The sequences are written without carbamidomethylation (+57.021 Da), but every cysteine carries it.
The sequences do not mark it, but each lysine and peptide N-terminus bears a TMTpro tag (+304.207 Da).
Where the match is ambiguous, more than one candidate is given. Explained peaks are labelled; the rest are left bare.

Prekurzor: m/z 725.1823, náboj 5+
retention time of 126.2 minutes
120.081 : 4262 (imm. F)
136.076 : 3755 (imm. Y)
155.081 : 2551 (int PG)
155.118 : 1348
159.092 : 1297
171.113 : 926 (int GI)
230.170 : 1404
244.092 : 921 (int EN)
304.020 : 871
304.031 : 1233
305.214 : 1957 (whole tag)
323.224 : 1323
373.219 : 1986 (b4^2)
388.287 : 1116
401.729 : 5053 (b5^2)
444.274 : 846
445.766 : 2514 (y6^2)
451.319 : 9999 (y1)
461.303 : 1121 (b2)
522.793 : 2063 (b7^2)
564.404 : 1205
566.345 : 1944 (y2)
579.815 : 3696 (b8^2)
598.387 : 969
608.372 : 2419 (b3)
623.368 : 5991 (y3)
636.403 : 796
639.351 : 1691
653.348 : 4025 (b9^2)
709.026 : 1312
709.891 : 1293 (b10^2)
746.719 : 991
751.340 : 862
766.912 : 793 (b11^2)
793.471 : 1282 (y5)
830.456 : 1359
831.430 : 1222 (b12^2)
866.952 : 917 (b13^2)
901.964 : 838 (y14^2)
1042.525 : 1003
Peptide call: GVFHGIENFINEASYMSILGM(ox)TPGLGDK
Match probability: 45%
Alternatives: GVFHGIENFINEASYM(ox)SILGMTPGLGDK, probability 40%
These differ only in where the modification sits.
From protein: Glutamate dehydrogenase 1, mitochondrial (Glud1, P10860)
Protein's organism: Rattus norvegicus

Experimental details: Taxonomy: Rattus norvegicus. The sample: strain: Wistar (RjHan:WI), male; material: liver; fraction: 2. Protease used: trypsin. Precursors were fragmented using HCD; instrument: Q Exactive HF.